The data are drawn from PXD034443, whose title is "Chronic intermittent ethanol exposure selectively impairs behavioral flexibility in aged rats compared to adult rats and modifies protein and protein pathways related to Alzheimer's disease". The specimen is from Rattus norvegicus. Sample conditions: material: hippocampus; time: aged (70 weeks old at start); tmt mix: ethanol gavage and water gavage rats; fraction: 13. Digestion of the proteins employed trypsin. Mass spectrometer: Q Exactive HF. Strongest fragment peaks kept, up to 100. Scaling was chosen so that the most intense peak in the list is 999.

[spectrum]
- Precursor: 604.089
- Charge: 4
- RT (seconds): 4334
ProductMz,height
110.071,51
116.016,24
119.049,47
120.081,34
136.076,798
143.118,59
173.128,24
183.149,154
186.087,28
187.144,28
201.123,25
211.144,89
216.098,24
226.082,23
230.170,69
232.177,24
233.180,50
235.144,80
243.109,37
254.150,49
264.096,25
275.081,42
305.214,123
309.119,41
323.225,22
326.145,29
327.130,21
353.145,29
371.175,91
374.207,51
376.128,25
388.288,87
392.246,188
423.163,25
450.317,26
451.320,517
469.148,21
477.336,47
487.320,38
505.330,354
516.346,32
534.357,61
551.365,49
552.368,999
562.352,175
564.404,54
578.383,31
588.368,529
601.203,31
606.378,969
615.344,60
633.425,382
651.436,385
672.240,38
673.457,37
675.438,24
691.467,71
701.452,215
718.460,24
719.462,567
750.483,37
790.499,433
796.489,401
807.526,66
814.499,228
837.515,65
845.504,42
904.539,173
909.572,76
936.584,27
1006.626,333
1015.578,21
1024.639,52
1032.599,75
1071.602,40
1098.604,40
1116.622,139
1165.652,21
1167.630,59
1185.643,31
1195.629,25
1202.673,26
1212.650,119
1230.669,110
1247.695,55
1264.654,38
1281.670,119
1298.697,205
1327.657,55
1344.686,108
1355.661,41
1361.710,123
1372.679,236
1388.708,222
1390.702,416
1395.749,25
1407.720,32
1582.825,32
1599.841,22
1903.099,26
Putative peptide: (tmtpro)-SITIANQT(-h2o)NC(cam)PLYVTK(tmtpro)
Estimated confidence: 0.30
Alternatives: (tmtpro)-SITIANQTNC(cam)PLYVT(-h2o)K(tmtpro) 0.25
Observed mass: 2412.327 Da
Peak annotations under the best match: 552.368 y2 | 606.378 b3 | 136.076 imm Y | 719.462 b4 | 588.368 b3-H2O | 451.320 y1 | 790.499 b5 | 796.489 y4-H2O | 651.436 y3 | 633.425 y3-H2O | 505.330 b2 | 1006.626 y6-H2O | 1372.679 b10-NH3 | 814.499 y4 | 701.452 b4-H2O | 392.246 b1 | 904.539 b6 | 183.149 internal PL-CO | 305.214 tag ion | 1212.650 b9-NH3 | 371.175 internal C(cam)PL | 211.144 internal PL | 909.572 y5-H2O | 1032.599 b7 | 691.467 a4 | 534.357 y2-H2O | 1167.630 y7-NH3 | 1024.639 y6 | 374.207 internal PLY | 477.336 a2 | 275.081 internal NC(cam) | 1098.604 b8-NH3 | 487.320 b2-H2O | 243.109 internal NQ | 1582.825 b12-NH3 | 578.383 a3 | 326.145 internal NQT(-h2o) | 186.087 internal AN | 201.123 internal VT | 173.128 internal VT-CO | 1599.841 b12 | 1015.578 b7-NH3